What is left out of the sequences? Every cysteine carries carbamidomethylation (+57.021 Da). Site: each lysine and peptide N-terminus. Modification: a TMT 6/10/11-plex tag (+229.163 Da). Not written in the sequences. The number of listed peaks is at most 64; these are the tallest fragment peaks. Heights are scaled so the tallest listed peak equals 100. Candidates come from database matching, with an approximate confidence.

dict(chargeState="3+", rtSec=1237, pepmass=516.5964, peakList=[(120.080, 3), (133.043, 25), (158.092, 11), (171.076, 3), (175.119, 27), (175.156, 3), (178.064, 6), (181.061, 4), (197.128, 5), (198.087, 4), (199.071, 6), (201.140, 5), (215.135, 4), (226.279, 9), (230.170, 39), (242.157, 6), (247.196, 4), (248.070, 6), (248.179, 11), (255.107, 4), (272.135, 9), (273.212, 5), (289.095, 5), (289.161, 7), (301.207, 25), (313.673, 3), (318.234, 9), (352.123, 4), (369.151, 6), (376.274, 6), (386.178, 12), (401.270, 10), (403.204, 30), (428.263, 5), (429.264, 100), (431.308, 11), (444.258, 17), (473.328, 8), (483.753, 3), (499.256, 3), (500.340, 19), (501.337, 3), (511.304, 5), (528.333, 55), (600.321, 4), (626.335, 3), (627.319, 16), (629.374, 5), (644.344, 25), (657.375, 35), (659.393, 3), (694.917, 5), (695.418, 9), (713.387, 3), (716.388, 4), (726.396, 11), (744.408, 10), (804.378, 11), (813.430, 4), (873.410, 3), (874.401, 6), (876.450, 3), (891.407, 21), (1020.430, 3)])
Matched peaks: 429.264 (b2) | 528.333 (b3) | 230.170 (cleaved tag) | 657.375 (b4) | 403.204 (y3) | 175.119 (y1) | 133.043 (imm. C(cam)) | 301.207 (b1) | 644.344 (y5) | 891.407 (y7) | 500.340 (a3) | 627.319 (y5-NH3) | 386.178 (y3-NH3) | 158.092 (y1-NH3) | 804.378 (y6) | 726.396 (b5-H2O) | 401.270 (a2) | 744.408 (b5) | 272.135 (y2-NH3) | 289.161 (y2) | 248.070 (int. SC) | 273.212 (a1) | 511.304 (b3-NH3) | 289.095 (int. CQ) | 499.256 (y4-NH3)
ID: AQVESCQLNNR
Chance of being right: 0.99
Modifications: only the fixed ones | Chemical formula: C59[13C]4H107N20[15N]O22S | Calculated mass: 1546.7725 Da | Mass error: -3.3 ppm | Bond coverage: 9 of 10 | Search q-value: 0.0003 | Organism: Homo sapiens | Stretches of unproven order: Q7-L8

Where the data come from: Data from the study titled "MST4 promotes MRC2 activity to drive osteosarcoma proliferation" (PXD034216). Material from Homo sapiens was analysed. The sample: strain: SaOS-2; material: osteosarcoma cells; tmt mix: MST4 overexpression and empty vector control, three replicates each. The digest was prepared with trypsin. Note that the data were acquired on Orbitrap Fusion with HCD fragmentation.